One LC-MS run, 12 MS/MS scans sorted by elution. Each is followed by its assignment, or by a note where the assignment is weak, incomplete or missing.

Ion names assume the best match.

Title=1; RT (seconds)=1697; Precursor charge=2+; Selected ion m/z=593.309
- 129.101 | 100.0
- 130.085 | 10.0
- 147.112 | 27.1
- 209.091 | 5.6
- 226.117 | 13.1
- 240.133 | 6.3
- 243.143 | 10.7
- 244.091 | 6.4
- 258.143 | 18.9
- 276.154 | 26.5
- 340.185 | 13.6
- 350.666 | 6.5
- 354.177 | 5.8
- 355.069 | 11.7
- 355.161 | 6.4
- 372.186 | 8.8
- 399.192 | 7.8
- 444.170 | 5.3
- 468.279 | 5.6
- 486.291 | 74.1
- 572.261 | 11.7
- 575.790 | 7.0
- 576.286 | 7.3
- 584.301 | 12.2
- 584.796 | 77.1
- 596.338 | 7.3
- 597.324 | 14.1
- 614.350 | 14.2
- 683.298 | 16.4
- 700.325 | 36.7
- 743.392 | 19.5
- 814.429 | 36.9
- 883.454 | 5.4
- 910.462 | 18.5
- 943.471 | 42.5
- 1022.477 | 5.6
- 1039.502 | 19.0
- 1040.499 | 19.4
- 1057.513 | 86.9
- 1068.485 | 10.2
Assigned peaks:
y1 +K	147.112
y2 +E	276.154
y4 +PL	486.291
y5 +Q	614.350
y6 +E	743.392
y7 +A	814.429
y8 +E	943.471
y9 +N	1057.513
b2 +KN	243.143
b3 +E	372.186
b5 +AE	572.261
b6 +Q	700.325
b6^2+	350.666
b7^2+ +P	399.192
b8 +L	910.462
b9 +E	1039.502
y1-18	129.101
y1-17	130.085
y2-18	258.143
y4-18	468.279
y5-18	596.338
y5-17	597.324
b2-17	226.117
b3-18	354.177
b3-17	355.161
b6-17	683.298
b9-17	1022.477
precursor-18^2+	584.301
precursor-17^2+	584.796
int. NE	244.091
int. PLE	340.185
int. NEAE	444.170
b9 isotope	1040.499
First choice: KNEAEQPLEK
Probability: 0.99
Theoretical neutral mass: 1184.6037 Da; Residues the ladder does not order: none

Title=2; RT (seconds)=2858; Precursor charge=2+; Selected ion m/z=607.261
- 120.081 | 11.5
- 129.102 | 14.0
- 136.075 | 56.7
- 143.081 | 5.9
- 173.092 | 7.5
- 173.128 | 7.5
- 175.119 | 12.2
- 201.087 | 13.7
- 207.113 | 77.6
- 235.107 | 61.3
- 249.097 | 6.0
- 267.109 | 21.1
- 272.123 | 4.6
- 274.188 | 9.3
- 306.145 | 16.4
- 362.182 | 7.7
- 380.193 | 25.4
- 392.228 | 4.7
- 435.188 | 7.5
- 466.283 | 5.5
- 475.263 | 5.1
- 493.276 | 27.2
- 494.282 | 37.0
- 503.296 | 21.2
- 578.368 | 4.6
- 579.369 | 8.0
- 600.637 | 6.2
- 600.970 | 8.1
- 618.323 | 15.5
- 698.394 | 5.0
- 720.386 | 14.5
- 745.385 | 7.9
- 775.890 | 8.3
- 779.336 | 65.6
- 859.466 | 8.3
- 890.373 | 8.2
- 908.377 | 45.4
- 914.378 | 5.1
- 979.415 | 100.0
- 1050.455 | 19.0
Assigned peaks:
y1 +R	175.119
y2 +V	274.188
y4 +TQ	503.296
y5 +D	618.323
y6 +C[+58.0055]	779.336
y7 +E	908.377
y8 +A	979.415
y9 +A	1050.455
b2 +YA	235.107
b3 +A	306.145
b4 +E	435.188
y7-18	890.373
a2	207.113
int. AA	143.081
int. AE-28	173.092
int. AE	201.087
int. AAE	272.123
imm(Y)	136.075
First choice: YAAEC[+58.0055]DTQVR
Probability: 0.90

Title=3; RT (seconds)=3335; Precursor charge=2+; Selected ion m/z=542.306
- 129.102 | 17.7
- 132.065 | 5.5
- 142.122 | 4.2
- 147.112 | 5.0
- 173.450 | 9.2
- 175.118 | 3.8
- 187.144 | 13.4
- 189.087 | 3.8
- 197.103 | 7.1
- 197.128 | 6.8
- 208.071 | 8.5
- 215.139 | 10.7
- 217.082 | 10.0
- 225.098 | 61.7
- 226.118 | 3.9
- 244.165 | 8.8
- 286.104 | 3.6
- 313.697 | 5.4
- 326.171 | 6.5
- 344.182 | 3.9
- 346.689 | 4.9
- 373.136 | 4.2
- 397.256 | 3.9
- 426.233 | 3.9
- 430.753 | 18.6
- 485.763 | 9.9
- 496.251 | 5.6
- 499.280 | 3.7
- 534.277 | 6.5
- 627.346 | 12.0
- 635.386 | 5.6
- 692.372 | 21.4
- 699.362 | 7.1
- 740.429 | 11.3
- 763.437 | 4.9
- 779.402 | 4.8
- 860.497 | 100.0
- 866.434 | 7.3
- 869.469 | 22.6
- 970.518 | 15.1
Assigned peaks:
y1 +K	147.112
y3 +HL	397.256
y5 +TE	627.346
y6 +L	740.429
y7 +E	869.469
y8 +T	970.518
y8^2+	485.763
b2 +IT	215.139
b3 +E	344.182
y1-18	129.102
y7-18^2+	426.233
b2-18	197.128
b3-18	326.171
a2	187.144
First choice: ITELTEHLK
Probability: 0.99
Theoretical neutral mass: 1082.5972 Da; Residues the ladder does not order: T5-E6, H7-L8

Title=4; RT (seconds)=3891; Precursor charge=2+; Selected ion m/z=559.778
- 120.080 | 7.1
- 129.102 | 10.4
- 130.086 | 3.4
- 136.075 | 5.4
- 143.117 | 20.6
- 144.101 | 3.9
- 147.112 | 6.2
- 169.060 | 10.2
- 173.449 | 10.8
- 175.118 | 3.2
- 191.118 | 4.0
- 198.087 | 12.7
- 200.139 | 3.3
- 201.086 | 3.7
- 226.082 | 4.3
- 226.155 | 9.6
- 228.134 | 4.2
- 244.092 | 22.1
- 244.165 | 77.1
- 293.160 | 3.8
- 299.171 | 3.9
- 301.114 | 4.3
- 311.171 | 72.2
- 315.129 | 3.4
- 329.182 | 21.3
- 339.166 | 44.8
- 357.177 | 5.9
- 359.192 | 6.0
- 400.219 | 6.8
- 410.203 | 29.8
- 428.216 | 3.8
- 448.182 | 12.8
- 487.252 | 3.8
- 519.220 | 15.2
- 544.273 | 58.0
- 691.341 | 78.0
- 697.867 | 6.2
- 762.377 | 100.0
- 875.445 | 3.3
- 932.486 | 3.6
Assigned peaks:
y1 +K	147.112
y2 +P	244.165
y3 +D	359.192
y4 +Q	487.252
y5 +G	544.273
y6 +F	691.341
y7 +A	762.377
y9 +GI	932.486
b3 +EGG	244.092
b4 +I	357.177
b5 +A	428.216
y1-18	129.102
y1-17	130.086
y2-18	226.155
b2-18	169.060
b3-18	226.082
b4-18	339.166
b5-18	410.203
a4	329.182
a5	400.219
int. GGI	228.134
int. GGIA	299.171
int. GQD	301.114
int. FGQD	448.182
imm(F)	120.080
First choice: EGGIAFGQDPK
Probability: 0.99
Theoretical neutral mass: 1117.5404 Da; Residues the ladder does not order: E1-G2

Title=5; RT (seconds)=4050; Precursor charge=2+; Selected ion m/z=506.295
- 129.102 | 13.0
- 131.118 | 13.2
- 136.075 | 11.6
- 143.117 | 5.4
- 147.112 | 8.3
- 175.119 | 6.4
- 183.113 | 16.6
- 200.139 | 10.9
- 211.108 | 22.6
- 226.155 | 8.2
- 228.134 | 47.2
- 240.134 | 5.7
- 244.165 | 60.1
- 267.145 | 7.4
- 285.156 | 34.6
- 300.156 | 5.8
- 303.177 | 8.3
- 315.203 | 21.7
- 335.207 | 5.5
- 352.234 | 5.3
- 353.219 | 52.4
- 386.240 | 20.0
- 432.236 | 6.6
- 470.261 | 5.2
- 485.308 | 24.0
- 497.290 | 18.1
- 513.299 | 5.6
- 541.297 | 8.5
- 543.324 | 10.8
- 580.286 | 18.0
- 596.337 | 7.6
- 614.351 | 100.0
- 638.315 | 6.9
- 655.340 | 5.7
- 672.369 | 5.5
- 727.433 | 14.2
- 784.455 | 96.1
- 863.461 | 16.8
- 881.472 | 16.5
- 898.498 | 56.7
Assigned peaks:
y1 +K	147.112
y2 +P	244.165
y3 +A	315.203
y4 +A	386.240
y5 +V	485.308
y6 +E	614.351
y7 +I	727.433
y8 +G	784.455
y9 +N	898.498
b2 +IN	228.134
b3 +G	285.156
y1-18	129.102
y2-18	226.155
y6-18	596.337
y9-17	881.472
b2-17	211.108
b3-18	267.145
a2	200.139
precursor-18^2+	497.290
int. AAP	240.134
int. GIE	300.156
First choice: INGIEVAAPK
Probability: 0.99
Theoretical neutral mass: 1010.5760 Da; Residues the ladder does not order: none

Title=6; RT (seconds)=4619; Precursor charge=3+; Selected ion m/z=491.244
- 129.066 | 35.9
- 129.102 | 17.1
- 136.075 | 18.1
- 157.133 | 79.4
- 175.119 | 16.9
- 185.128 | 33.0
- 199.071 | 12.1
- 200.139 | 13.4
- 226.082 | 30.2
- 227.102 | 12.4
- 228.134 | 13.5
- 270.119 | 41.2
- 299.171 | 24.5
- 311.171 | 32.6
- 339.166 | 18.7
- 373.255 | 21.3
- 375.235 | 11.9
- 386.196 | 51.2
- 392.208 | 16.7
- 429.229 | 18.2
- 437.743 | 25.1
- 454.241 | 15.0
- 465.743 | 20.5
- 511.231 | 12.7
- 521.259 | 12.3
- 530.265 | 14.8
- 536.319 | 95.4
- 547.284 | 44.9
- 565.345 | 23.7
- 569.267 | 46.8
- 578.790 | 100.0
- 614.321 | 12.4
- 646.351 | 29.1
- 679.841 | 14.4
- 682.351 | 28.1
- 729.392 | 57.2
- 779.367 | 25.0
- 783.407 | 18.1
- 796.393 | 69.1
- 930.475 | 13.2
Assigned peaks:
y1 +R	175.119
y3 +TV	375.235
y5 +GD	547.284
y6 +V	646.351
y7 +H	783.407
y7^2+	392.208
y8 +F	930.475
y8^2+	465.743
y9^2+ +E	530.265
y10^2+ +P	578.790
y10^3+	386.196
y9-18^2+	521.259
b2-18	199.071
int. PEFH	511.231
First choice: ESVPEFHVGDTVR
Probability: 0.99
Theoretical neutral mass: 1470.7103 Da; Residues the ladder does not order: E1-V3, G9-D10, T11-V12

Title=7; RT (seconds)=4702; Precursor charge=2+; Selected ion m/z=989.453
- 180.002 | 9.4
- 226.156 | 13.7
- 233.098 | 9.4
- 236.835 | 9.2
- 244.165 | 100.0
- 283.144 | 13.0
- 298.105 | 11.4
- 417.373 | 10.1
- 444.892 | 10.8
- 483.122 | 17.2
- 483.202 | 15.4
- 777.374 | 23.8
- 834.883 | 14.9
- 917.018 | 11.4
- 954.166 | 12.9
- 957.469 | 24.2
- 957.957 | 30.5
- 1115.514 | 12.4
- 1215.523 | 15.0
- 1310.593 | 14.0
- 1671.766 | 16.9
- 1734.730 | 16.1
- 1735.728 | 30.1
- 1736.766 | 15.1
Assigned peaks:
y2 +PK	244.165
y11	1215.523
y15^2+	777.374
b16	1734.730
y2-18	226.156
a2	283.144
b16 isotope	1735.728
First choice: YFNPIGAHESGM(ox)IGEDPK
Probability: 0.60

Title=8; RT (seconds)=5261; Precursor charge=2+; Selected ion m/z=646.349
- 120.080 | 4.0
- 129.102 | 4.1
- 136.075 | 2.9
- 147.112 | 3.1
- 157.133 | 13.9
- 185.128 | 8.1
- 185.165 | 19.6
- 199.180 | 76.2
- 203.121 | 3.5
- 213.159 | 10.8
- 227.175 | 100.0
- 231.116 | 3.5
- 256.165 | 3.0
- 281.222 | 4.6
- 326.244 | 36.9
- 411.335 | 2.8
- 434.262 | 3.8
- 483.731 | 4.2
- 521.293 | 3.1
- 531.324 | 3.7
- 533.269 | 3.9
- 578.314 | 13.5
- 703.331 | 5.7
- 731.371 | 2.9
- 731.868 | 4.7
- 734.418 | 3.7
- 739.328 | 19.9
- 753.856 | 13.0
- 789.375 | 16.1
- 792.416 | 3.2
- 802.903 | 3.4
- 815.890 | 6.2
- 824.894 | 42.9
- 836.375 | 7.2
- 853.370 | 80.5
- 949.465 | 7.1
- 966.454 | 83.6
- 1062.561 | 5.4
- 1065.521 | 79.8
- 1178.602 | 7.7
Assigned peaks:
y1 +K	147.112
y4 +SSL	434.262
y5 +S	521.293
y6 +G	578.314
y7 +C[+58.0055]	739.328
y8 +N	853.370
y9 +I	966.454
y9^2+	483.731
y10 +V	1065.521
y10^2+	533.269
y11 +L	1178.602
b2 +IL	227.175
b3 +V	326.244
y1-18	129.102
a2	199.180
int. LV-28	185.165
int. LV	213.159
First choice: ILVINC[+58.0055]GSSSLK
Probability: 0.90

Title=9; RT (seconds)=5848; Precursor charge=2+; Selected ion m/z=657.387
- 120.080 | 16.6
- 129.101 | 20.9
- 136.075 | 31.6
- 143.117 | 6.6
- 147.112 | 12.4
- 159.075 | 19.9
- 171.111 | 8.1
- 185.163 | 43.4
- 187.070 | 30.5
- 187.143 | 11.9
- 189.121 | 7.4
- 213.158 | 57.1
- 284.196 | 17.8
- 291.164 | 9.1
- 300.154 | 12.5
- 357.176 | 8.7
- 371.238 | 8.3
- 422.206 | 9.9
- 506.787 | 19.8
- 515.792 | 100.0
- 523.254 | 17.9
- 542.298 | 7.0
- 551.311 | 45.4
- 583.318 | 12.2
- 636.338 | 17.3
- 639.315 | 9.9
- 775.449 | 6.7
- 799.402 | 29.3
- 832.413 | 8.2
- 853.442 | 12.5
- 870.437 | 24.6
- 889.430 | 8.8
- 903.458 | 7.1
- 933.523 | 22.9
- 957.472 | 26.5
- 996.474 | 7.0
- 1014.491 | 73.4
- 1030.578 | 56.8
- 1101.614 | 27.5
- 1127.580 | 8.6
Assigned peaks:
y1 +K	147.112
y7	775.449
y9 +GT	933.523
y10 +P	1030.578
y10^2+	515.792
y11 +A	1101.614
y11^2+	551.311
b2 +IV	213.158
b3 +A	284.196
y1-18	129.101
y10-18^2+	506.787
b7-18	636.338
a2	185.163
int. VA-28	143.117
int. GT	159.075
int. VA	171.111
First choice: IVAPGTDLTVSLK
Probability: 0.90
Theoretical neutral mass: 1312.7602 Da; Residues the ladder does not order: I1-V2, G5-T6, D7-L12
Probably co-isolated: DALGSAYLTMGSK (2+, m/z 657.32): b2 187.070, y3 291.164, b3 300.154, b4 357.176, y4 422.206, y5 523.254, y7 799.402, y8 870.437, y9 957.472, y10 1014.491, y11 1127.580

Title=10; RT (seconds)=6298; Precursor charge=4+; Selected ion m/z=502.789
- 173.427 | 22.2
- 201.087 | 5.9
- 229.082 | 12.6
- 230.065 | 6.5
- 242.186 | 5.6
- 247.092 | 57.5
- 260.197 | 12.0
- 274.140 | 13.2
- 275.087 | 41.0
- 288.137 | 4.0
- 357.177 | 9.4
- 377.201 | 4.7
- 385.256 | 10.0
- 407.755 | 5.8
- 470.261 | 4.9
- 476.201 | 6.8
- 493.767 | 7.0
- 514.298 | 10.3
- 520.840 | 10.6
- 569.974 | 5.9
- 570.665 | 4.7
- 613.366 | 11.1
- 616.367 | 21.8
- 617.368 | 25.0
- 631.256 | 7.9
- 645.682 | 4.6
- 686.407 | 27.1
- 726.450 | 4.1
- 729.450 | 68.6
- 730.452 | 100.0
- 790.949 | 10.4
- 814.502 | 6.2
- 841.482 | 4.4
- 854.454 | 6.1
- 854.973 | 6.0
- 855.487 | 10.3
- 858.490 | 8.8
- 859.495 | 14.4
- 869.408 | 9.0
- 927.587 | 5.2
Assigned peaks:
y3 +TEK	377.201
y6 +PVI	686.407
y7 +K	814.502
y7^2+	407.755
y8 +L	927.587
y9^2+ +I	520.840
y13^2+	790.949
b7	869.408
b15-17^2+	858.490
First choice: ADIKYYDVILKPVITEK
Probability: 0.90
Theoretical neutral mass: 2007.1292 Da; Residues the ladder does not order: A1-K4, Y5-D7, P12-I14, T15-K17

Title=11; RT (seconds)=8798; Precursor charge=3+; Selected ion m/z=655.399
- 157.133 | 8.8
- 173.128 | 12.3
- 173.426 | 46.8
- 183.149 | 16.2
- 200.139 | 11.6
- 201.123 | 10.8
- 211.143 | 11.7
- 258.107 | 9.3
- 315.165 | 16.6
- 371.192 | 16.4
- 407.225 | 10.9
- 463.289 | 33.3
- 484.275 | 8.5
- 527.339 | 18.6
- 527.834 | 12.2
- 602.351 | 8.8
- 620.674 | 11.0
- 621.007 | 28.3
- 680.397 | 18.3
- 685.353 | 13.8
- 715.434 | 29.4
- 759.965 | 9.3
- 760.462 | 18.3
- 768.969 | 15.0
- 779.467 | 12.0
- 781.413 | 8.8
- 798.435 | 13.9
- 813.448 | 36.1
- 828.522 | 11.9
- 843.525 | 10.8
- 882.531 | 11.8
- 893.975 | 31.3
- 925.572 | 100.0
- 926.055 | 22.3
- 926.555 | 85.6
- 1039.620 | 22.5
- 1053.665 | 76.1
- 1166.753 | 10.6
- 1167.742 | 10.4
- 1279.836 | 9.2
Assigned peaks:
y3^2+ +VVK	173.128
y5 +EQ	602.351
y6 +L	715.434
y7 +L	828.522
y8 +P	925.572
y8^2+	463.289
b7	813.448
b7^2+	407.225
b9 +LL	1039.620
int. ISN	315.165
int. IQE	371.192
int. IQEL	484.275
int. PLLEQV	680.397
First choice: KISNIQELLPLLEQVVK
Probability: 0.90
Theoretical neutral mass: 1963.1718 Da; Residues the ladder does not order: K1-E7, E13-Q14, V15-K17

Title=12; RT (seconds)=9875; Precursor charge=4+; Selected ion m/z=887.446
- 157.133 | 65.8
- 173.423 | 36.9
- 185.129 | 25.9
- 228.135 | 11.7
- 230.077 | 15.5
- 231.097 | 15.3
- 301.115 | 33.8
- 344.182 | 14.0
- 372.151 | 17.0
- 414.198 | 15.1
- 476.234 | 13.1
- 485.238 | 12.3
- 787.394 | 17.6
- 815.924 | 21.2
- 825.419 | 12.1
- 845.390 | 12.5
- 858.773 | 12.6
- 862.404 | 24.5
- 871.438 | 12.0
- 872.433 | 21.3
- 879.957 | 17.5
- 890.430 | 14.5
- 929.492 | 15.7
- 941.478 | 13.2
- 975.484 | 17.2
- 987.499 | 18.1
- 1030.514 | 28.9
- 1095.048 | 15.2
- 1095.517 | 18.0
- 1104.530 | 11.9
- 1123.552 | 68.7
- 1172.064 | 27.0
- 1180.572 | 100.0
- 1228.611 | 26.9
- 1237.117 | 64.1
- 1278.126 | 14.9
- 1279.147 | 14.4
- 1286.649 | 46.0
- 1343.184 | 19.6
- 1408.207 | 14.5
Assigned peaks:
y4	476.234
y8	941.478
y9 +Y	1104.530
y14^2+	815.924
y15^2+ +Q	879.957
y16^2+ +V	929.492
y18^2+ +SD	1030.514
y19^2+ +E	1095.048
y20^2+ +G	1123.552
y21^2+ +N	1180.572
y21^3+	787.394
y22^2+ +I	1237.117
y23^2+ +V	1286.649
y24^2+ +I	1343.184
b2 +AI	185.129
b4 +ND	414.198
b5 +A	485.238
b8 +FTE	862.404
b9 +I	975.484
y15-17^2+	871.438
y21-17^2+	1172.064
y22-17^2+	1228.611
y23-17^2+	1278.126
a2	157.133
int. IN	228.135
int. ND	230.077
int. TE	231.097
int. NDA	301.115
int. TEI	344.182
First choice: AINDAFTEIVINGESDVQGILDKYHNTIEEAK
Probability: 0.99
Theoretical neutral mass: 3545.7526 Da; Residues the ladder does not order: A1-I2, N3-D4, F6-E8, S15-D16, G19-K23, H25-I28, E29-K32

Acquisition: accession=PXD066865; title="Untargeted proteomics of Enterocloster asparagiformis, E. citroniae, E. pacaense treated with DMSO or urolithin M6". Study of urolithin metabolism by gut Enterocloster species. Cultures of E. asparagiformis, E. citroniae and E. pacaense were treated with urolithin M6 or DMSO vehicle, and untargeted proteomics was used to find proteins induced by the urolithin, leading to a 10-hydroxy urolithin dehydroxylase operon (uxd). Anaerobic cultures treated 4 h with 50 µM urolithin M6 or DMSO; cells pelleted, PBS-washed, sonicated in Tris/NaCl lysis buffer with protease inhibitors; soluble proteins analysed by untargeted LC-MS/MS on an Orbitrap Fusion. The enzyme used for digestion was trypsin. Spectrometer: Orbitrap Fusion.